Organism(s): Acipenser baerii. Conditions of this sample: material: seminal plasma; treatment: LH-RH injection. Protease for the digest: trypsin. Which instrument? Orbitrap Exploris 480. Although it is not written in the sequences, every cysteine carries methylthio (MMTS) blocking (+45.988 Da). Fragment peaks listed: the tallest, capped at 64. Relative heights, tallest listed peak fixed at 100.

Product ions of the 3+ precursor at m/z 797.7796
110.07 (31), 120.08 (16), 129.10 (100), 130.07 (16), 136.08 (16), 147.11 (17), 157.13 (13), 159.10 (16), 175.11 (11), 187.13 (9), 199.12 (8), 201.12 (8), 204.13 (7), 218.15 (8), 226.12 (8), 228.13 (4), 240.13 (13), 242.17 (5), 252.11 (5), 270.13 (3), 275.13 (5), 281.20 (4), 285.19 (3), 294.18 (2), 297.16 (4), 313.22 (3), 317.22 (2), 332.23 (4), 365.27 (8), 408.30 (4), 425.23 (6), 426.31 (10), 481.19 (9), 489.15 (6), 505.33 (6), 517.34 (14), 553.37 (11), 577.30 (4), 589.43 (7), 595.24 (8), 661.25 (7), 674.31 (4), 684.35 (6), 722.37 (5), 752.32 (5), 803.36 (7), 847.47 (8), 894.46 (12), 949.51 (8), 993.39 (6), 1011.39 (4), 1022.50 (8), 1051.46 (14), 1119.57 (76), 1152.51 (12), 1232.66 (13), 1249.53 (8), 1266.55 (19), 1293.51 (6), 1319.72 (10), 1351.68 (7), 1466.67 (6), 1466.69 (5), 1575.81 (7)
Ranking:
1. AIKLVQYSQKLPQATFEEVAK - confident
Monoisotopic mass: 2390.3209 Da
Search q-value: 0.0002
Measured neutral mass: 2390.317 Da
Residues whose order the peaks leave open: A1-K3, V5-Y7, S8-K10, A14-T15, F16-E18
Fragment matches:
| m/z | ion |
|---|---|
| 147.11 | y(1) |
| 218.15 | y(2) |
| 317.22 | y(3) |
| 722.37 | y(6) |
| 894.46 | y(8) |
| 1022.50 | y(9) |
| 1119.57 | y(10) |
| 1232.66 | y(11) |
| 1575.81 | y(14) |
| 313.22 | b(3) |
| 426.31 | b(4) |
| 129.10 | y(1)-H2O |
| 408.30 | b(4)-H2O |
| 297.16 | internal-PQA |
| 674.31 | internal-PQATFE |
| 120.08 | F immonium |
| 136.08 | Y immonium |